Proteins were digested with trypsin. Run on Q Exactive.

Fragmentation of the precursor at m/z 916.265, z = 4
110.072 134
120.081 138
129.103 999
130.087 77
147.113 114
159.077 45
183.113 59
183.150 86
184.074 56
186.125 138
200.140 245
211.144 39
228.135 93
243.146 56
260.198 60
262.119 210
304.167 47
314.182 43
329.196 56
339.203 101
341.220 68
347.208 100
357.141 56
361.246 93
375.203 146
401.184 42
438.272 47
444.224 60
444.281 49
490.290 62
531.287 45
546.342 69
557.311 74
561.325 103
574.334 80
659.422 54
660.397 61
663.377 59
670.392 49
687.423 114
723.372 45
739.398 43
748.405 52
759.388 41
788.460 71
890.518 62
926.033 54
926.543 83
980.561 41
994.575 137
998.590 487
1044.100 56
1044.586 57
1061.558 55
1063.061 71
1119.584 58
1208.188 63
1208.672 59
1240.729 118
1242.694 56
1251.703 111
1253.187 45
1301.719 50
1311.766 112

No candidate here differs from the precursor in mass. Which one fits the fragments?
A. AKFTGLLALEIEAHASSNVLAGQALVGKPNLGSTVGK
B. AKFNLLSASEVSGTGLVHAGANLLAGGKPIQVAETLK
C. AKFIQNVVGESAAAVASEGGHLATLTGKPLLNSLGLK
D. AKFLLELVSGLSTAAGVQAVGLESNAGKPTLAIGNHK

The answer is B.

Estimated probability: 0.99
Fragment matches: {"imm. H": 110.072, "imm. F": 120.081, "y1-H2O": 129.103, "y1-NH3": 130.087, "y1": 147.113, "internal-SA": 159.077, "b2-NH3": 183.113, "internal-PI-CO": 183.150, "internal-GK": 186.125, "b2": 200.140, "internal-PI": 211.144, "internal-NL": 228.135, "internal-GGK": 243.146, "y2": 260.198, "internal-FN": 262.119, "internal-AGGK": 314.182, "b3-H2O": 329.196, "internal-PIQ": 339.203, "internal-NLL": 341.220, "b3": 347.208, "y3": 361.246, "internal-FNL": 375.203, "internal-PIQV": 438.272, "b4-NH3": 444.224, "y4": 490.290, "b10++": 531.287, "a5": 546.342, "b5-NH3": 557.311, "y5": 561.325, "b5": 574.334, "a6": 659.422, "y6": 660.397, "y20+++": 663.377, "b6-NH3": 670.392, "b6": 687.423, "b15-NH3++": 723.372, "y7": 788.460, "y18++": 890.518, "y19++": 926.033, "y19++ isotope": 926.543, "y9-H2O": 980.561, "y20++": 994.575, "y9": 998.590, "y21++": 1044.100, "b10": 1061.558, "b22++": 1063.061, "b23++": 1119.584, "y25++": 1208.188, "y12": 1240.729, "y26-H2O++": 1242.694, "y26++": 1251.703, "y13": 1311.766}